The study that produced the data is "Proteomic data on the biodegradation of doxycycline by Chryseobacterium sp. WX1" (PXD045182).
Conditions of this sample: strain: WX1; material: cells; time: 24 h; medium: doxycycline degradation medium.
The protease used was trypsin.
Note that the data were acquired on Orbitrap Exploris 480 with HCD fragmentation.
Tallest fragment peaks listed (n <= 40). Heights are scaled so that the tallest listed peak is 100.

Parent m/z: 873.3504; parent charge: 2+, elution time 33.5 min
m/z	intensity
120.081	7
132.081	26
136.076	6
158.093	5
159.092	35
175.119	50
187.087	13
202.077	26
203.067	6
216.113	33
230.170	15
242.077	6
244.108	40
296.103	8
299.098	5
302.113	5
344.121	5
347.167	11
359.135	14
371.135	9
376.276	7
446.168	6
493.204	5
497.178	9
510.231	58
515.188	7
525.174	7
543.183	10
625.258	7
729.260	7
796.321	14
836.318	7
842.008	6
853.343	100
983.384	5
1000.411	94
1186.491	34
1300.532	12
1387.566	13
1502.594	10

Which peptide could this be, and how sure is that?
GWDSNWFGGNDYGDR
Assignment confidence: confident
Alternatives: nothing close

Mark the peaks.
120.081 -> imm F; 136.076 -> imm Y; 158.093 -> y1-NH3; 159.092 -> imm W; 175.119 -> y1; 203.067 -> internal DS; 216.113 -> a2; 244.108 -> b2; 302.113 -> internal WD; 344.121 -> internal GGND; 347.167 -> y3; 359.135 -> b3; 446.168 -> b4; 493.204 -> y4-NH3; 510.231 -> y4; 543.183 -> b5-NH3; 625.258 -> y5; 729.260 -> b6-NH3; 796.321 -> y7; 836.318 -> y8-NH3; 853.343 -> y8; 983.384 -> y9-NH3; 1000.411 -> y9; 1186.491 -> y10; 1300.532 -> y11; 1387.566 -> y12; 1502.594 -> y13

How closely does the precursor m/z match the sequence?
Calculation gives m/z 873.3506, hence an error of -0.2 ppm.

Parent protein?
Small ribosomal subunit protein uS3 (rpsC, A0A1Z3W7F5, Chryseobacterium indologenes), residues 17 to 31; the same sequence is also encoded elsewhere (other genes: 1).